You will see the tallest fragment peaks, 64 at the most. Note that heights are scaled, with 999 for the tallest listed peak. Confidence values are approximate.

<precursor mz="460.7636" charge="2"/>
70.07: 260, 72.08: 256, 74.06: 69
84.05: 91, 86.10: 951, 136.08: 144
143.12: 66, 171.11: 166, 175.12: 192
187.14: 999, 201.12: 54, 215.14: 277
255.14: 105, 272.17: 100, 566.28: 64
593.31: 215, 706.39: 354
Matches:
1. TLLSSFPR (0.99)
Theoretical neutral mass: 919.5127 Da; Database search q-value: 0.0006; Protein match: ABC transporter ATP-binding protein (NMQ05_01790, A0ACD4B7H5); Observed mass: 919.513 Da; Order taken from the database: T1-L2, S4-F6
Assigned peaks:
70.07 → Imm-P
74.06 → a1
86.10 → Imm-L/I
175.12 → y1
187.14 → a2
201.12 → internal-LS
215.14 → b2
255.14 → y2-NH3
272.17 → y2
593.31 → y5
706.39 → y6

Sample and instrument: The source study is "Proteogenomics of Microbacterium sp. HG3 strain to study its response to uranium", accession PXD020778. In terms of species, the sample is from Microbacterium sp. Sample details: strain: HG3. The protease used was trypsin. Spectra were acquired on Q Exactive HF.